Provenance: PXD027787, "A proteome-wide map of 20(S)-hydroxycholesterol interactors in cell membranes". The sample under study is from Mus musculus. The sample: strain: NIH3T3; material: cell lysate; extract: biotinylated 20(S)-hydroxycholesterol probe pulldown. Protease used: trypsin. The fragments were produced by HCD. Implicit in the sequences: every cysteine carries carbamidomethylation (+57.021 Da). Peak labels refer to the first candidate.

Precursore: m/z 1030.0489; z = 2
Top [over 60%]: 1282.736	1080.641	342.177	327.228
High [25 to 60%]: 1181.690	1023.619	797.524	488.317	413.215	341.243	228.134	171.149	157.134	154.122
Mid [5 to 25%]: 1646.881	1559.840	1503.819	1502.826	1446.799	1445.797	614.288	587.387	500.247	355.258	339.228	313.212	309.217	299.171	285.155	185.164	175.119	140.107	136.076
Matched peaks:
Y immonium: 136.076
y1: 175.119
b2: 228.134
b3: 285.155
int LGGA: 299.171
b4: 342.177
b5: 413.215
y4: 488.317
b6: 500.247
y5: 587.387
b8: 614.288
y7: 797.524
y9: 1023.619
y10: 1080.641
y11: 1181.690
y12: 1282.736
y13: 1445.797
y13 iso1: 1446.799
y14: 1502.826
y14 iso1: 1503.819
y15: 1559.840
y16: 1646.881
Sequence: [+43.0058]-ALGGASGGYTTGPEPLVSLLR (90%)
Monoisotopic mass: 2058.0746 Da; Error: +4.2 ppm; Intensity explained: 70%; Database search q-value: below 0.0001; From protein: 2-amino-3-ketobutyrate coenzyme A ligase, mitochondrial (Gcat, O88986); Organism: Mus musculus; Measured neutral mass: 2058.083 Da